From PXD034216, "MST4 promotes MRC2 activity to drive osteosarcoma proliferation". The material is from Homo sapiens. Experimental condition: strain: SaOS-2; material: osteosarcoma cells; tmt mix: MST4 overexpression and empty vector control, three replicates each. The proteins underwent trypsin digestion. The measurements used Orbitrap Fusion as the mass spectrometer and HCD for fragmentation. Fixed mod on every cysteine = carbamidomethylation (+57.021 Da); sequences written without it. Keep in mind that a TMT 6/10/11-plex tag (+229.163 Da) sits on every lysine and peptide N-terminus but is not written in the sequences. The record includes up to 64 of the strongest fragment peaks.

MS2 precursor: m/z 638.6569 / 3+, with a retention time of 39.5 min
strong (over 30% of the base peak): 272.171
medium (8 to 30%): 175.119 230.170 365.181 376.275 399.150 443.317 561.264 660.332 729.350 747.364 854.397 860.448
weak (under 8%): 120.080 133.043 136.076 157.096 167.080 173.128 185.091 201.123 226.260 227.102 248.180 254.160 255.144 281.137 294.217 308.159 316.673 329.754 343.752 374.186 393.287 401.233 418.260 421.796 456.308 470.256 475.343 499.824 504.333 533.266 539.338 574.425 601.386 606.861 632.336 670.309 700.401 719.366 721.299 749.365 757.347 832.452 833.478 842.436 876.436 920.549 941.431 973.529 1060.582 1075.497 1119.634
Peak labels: y1 +R (175.119); y2 +P (272.171); y6 (670.309); y7 +S (757.347); y8 +P (854.397); y9 +S (941.431); b2 +GN (401.233); b3 +C (561.264); b4 +V (660.332); b5 +S (747.364); b6 +L (860.448); b7 +L (973.529); y2-H2O (254.160); y2-NH3 (255.144); b5-H2O (729.350); b6-H2O (842.436); a3 (533.266); a4 (632.336); a5 (719.366); a6 (832.452); SP-CO internal (157.096); SP-H2O internal (167.080); SL-CO internal (173.128); SP internal (185.091); SL internal (201.123); PE internal (227.102); PEGD internal (399.150); C(cam) immonium (133.043); cleaved tag (230.170)
Proposed sequence: GNCVSLLSPSPEGDPR (very strong, 99%)
PTMs: only the fixed ones | Theoretical neutral mass: 1912.9516 Da | Precursor mass error: -1.4 ppm | Matched intensity: 69% | Backbone bonds with an ion: 11 of 15 | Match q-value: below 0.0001 | Residues the ladder does not order: G1-N2, P11-D14